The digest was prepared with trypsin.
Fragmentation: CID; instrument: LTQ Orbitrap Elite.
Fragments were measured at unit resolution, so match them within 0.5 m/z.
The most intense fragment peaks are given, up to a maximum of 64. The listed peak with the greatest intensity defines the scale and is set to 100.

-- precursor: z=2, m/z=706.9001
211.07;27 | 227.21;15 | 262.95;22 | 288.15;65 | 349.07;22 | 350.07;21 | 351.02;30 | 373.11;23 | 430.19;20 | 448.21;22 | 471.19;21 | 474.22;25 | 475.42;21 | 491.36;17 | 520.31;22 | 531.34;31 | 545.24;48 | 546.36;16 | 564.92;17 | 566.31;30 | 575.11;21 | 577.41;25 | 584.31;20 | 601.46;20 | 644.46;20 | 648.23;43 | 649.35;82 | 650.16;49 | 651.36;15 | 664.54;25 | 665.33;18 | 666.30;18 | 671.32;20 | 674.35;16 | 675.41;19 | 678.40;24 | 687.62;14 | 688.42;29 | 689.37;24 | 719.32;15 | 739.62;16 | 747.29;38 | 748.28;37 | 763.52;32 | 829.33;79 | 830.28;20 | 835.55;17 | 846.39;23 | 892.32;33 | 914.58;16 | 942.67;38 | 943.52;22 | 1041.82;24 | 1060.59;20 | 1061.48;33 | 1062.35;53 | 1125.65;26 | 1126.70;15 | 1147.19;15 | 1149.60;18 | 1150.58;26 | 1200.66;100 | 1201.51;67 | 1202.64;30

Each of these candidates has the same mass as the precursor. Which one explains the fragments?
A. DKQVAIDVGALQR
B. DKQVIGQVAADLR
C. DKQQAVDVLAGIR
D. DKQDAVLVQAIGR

Answer: B
Count of matched b and y ions: 4 for A, 11 for B, 4 for C and 2 for D.

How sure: 0.99
Labelled peaks:
mz,ion
288.15,y_2
471.19,b_4
474.22,y_4
545.24,y_5
546.36,y_5+i
566.31,b_5-H2O
584.31,b_5
644.46,y_6
649.35,y_12^2
829.33,y_8
830.28,y_8+i
942.67,y_9
943.52,y_9+i
1125.65,b_11
1126.70,b_11+i